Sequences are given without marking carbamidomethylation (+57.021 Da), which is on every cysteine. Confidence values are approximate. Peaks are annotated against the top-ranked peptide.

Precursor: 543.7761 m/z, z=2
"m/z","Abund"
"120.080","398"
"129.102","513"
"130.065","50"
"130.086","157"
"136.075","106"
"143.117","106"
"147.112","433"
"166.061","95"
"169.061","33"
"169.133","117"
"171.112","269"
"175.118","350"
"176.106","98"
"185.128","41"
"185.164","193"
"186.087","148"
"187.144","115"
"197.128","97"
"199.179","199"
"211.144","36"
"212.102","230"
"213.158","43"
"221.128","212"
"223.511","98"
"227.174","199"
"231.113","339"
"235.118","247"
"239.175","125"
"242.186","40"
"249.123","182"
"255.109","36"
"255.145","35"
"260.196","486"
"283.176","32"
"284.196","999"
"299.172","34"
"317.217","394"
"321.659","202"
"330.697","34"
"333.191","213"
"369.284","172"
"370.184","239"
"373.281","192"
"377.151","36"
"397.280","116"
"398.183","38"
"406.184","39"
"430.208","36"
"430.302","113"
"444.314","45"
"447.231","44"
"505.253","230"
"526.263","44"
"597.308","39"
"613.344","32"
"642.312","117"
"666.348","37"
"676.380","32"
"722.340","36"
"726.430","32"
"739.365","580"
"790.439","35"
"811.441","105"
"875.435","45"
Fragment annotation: 175.12 = y1 +R; 406.18 = y3 +CA; 505.25 = y4 +V; 642.31 = y5 +H; 321.66 = y5++; 739.37 = y6 +P; 370.18 = y6++; 249.12 = b2 +FT; 722.34 = y6-NH3; 231.11 = b2-H2O; 221.13 = a2; 120.08 = imm. F
Rank 1: FTVPHVCAR
Confidence in the match: near certain
PTMs: only the fixed ones
Formula: C48H75N15O12S
Calculated mass: 1085.5440 Da
Error: -5.9 ppm
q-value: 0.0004
Protein: Protein transport protein Sec16A (Sec16a, E9QAT4)
Location: 1460-1468
Observed mass: 1085.538 Da
Stretches of unproven order: F1-T2, C7-A8

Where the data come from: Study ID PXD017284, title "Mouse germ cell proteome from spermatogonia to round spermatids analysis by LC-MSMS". The sample was taken from Mus musculus. The sample: material: male germ cells; fraction: fraction 5. The proteins had been digested by trypsin. Setup: Q Exactive HF, HCD.